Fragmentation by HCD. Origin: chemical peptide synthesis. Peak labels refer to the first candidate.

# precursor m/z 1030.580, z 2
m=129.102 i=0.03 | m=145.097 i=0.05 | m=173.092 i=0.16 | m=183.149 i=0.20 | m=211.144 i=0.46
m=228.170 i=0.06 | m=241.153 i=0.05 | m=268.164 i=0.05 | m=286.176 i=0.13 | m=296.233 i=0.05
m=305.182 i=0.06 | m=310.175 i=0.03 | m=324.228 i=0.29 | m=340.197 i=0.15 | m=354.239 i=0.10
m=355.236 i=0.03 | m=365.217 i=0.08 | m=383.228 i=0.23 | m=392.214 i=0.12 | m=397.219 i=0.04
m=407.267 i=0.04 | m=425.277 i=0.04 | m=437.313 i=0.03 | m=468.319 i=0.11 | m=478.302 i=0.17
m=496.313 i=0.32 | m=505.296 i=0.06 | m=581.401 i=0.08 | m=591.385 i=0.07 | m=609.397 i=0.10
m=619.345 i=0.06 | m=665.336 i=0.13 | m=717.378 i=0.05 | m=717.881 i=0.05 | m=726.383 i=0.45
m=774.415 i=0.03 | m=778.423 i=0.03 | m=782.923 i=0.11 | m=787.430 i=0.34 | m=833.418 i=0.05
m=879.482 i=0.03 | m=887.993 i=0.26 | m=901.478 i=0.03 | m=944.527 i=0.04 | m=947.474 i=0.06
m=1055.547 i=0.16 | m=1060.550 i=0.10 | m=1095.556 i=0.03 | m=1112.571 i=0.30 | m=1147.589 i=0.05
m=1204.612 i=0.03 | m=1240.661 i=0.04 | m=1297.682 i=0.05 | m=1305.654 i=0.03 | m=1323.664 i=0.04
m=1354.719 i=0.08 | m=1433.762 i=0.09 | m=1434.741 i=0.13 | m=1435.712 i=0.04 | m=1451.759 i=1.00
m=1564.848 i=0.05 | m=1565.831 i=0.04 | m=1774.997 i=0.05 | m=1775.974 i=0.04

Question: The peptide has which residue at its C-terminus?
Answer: Lysine, i.e. K.

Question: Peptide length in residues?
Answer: Peptide length = 22 residues.

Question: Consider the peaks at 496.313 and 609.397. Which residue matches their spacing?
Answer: With a residue mass of 113.084, leucine or isoleucine (L/I) matches the gap of 113.084.

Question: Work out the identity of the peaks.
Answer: y(3) (305.182); y(4) (392.214); y(5) (505.296); y(6) (619.345); y(8) (787.430); y(9) (901.478); y(11) (1055.547); y(12) (1112.571); y(13) (1240.661); y(14) (1297.682); y(15) (1354.719); y(16) (1451.759); y(16)++ (726.383); y(17) (1564.848); y(17)++ (782.923); y(19) (1774.997); y(19)++ (887.993); y(20)++ (944.527); b(2) (173.092); b(3) (286.176); b(4) (383.228); b(5) (496.313); b(6) (609.397); y(1)-H2O (129.102); y(16)-H2O (1433.762); y(16)-NH3 (1434.741); y(16)-H2O++ (717.378); y(17)-NH3++ (774.415); y(19)-NH3++ (879.482); b(3)-H2O (268.164); b(4)-H2O (365.217); b(5)-H2O (478.302); b(6)-H2O (591.385); a(2) (145.097); a(4) (355.236); a(5) (468.319); a(6) (581.401); int. LP-CO (183.149); int. LP (211.144); int. LPL (324.228); int. PGGK (340.197); int. PGGKG (397.219); int. LPLL (437.313); y(16)-H2O++ M+1 (717.881)

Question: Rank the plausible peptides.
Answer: TALPLLPGGKGPGNPANLSGTK - near certain

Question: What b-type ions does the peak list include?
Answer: b2, b3, b4, b5 and b6.